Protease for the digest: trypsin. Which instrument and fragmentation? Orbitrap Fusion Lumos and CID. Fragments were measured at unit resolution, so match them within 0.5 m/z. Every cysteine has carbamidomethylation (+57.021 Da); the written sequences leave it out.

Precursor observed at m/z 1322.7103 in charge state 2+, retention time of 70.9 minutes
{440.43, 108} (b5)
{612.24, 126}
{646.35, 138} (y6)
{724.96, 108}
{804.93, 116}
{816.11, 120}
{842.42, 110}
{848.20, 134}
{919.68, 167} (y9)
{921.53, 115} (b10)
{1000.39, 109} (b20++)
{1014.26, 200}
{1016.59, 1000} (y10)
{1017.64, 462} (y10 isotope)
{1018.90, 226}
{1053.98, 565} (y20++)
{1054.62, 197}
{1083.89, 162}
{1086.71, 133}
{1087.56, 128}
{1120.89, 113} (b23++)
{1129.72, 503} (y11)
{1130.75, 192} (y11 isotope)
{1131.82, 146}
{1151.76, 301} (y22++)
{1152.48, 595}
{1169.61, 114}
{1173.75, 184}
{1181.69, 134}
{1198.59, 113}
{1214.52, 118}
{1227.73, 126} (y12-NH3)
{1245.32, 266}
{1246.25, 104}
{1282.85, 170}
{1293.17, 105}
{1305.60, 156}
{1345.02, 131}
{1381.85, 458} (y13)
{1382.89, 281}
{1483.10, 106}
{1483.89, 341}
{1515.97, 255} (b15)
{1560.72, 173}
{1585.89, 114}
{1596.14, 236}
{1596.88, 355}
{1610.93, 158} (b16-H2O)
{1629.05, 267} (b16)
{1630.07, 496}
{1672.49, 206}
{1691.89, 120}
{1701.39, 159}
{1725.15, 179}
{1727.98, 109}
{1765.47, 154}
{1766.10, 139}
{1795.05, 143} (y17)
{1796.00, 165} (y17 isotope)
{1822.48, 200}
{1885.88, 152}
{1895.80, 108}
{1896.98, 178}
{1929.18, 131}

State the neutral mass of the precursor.
The value is 2643.406 Da, the product of (m/z − 1.00728) and 2.

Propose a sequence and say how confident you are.
* ATAVPVPLTAQLTHDLPAMAAAVTER (prob. 99%)

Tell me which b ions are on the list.
b5, b10, b15, b16, b20 and b23.

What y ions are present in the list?
y6, y9, y10, y11, y13, y17, y20 and y22.